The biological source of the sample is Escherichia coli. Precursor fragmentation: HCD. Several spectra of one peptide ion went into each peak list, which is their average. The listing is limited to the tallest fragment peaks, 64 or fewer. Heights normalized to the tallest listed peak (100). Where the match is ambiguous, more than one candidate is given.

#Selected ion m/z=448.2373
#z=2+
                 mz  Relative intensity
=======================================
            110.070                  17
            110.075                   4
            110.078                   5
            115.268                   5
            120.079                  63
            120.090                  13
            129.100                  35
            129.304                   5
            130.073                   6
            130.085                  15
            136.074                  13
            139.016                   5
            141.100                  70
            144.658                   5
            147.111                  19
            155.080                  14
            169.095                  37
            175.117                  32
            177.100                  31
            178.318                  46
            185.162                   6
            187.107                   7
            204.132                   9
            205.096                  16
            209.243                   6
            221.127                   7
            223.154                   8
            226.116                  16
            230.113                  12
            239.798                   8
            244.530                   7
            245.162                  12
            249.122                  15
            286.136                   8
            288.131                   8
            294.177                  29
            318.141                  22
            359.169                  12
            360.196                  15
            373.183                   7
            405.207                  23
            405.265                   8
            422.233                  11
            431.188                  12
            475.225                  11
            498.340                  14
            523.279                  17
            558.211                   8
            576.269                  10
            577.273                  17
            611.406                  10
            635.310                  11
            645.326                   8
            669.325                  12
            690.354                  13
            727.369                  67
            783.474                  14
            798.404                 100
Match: PAGFTQFK
Assignment confidence: 99%
Alternative assignments: none close
Mods: none
Calculated monoisotopic mass: 894.4600 Da
Explained intensity: 57%
Backbone bonds with an ion: 7 of 7
Species: Escherichia coli
Order taken from the database: none
Peak annotations: imm. F = 120.079; y1-H2O = 129.100; y1-NH3 = 130.085; a2 = 141.100; y1 = 147.111; b2 = 169.095; int GF-CO = 177.100; int GF = 205.096; int FT-CO = 221.127; b3 = 226.116; int TQ = 230.113; int FT = 249.122; y2 = 294.177; b4 = 373.183; y3-NH3 = 405.207; y3 = 422.233; y4 = 523.279; y6 = 727.369; y7 = 798.404